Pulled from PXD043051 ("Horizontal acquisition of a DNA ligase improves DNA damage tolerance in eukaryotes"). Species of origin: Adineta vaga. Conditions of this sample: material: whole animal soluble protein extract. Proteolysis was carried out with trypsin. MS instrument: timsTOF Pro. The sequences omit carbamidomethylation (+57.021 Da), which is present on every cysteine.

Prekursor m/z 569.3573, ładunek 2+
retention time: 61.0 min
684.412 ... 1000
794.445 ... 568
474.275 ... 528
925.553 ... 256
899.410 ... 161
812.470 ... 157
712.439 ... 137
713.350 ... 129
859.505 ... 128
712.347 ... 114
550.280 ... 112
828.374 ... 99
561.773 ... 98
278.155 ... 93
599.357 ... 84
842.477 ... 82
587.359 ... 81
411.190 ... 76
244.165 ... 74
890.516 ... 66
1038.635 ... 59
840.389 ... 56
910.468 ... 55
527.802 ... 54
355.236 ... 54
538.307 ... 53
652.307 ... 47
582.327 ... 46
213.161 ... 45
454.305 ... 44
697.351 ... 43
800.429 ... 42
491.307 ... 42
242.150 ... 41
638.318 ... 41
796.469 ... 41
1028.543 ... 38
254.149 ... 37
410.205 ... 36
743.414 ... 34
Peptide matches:
- VLIQPLPVMK - 0.99
Theoretical neutral mass: 1136.6991 Da
Error: +0.8 ppm
Matched intensity: 49%
Observed mass: 1136.700 Da
Residues whose order the peaks leave open: P7-V8, M9-K10
Peak annotations: b2 at 213.161, int(IQ) at 242.150, y2 at 278.155, int(LIQ) at 355.236, b4 at 454.305, y4 at 474.275, int(PLPVM) at 538.307, y5 at 587.359, y6 at 684.412, y7 at 812.470, y8 at 925.553, y9 at 1038.635